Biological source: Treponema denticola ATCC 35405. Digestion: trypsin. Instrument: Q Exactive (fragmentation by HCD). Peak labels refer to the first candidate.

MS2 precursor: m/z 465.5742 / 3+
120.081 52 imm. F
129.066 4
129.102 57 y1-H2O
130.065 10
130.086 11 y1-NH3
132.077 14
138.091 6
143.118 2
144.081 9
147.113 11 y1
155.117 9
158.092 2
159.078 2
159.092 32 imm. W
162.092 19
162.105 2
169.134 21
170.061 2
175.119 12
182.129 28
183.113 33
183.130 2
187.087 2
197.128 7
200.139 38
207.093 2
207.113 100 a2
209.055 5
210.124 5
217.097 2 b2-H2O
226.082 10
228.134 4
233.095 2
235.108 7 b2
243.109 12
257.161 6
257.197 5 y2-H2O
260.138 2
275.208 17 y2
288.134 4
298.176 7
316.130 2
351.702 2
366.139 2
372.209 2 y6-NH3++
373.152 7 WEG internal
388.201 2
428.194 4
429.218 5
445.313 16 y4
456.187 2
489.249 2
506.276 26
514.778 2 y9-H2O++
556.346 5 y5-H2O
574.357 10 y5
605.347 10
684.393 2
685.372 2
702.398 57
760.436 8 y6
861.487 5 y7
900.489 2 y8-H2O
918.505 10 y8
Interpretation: SFNQGTWEGIKK [0.99]
Modifications: none; Calculated mass: 1393.6990 Da; Matched intensity: 47%; Bond coverage: 8 of 11; From protein: Membrane lipoprotein TmpC, putative (TDE_1950, Q73LB5); Observed mass: 1393.701 Da